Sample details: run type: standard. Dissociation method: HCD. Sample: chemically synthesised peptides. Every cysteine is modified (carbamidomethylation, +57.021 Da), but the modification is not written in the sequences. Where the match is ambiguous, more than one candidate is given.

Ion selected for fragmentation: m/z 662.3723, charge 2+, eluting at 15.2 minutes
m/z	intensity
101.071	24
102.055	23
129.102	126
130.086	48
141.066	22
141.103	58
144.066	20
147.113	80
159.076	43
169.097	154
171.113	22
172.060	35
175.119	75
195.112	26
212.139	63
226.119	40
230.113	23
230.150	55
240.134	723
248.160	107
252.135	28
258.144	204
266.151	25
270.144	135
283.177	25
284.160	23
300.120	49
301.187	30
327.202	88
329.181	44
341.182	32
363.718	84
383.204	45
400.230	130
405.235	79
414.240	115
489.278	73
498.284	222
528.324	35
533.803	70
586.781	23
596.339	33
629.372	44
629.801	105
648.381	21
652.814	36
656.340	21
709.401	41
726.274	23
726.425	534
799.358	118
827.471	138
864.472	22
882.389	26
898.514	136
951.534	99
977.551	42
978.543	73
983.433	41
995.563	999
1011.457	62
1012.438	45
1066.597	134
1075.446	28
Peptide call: GTVAPATPTKPQR [confident, 99%]
Molecular formula: C57H98N18O18
Calculated monoisotopic mass: 1322.7306 Da
Error: -0.5 ppm
Share of listed intensity explained: 78%
Bonds covered: 10 of 12
Precursor neutral mass: 1322.730 Da
Residues the ladder does not order: G1-T2, P11-Q12
Peak assignments:
101.07 imm Q
141.07 b2-H2O
141.10 int AP-CO
159.08 b2
169.10 int AP
171.11 int VA
175.12 y1
226.12 int PQ
230.15 a3
240.13 b3-H2O
252.14 int PAT-H2O
258.14 b3
270.14 int PAT
301.19 a4
327.20 int PTK
329.18 b4
341.18 int APAT
363.72 y6(2+)
383.20 y3-NH3
400.23 y3
405.24 y7-H2O(2+)
414.24 y7(2+)
489.28 y9-H2O(2+)
498.28 y9(2+)
528.32 y4
533.80 y10(2+)
596.34 int PATPTK
629.37 y5
709.40 y6-NH3
726.43 y6
827.47 y7
898.51 y8
977.55 y9-H2O
978.54 y9-NH3
995.56 y9
1066.60 y10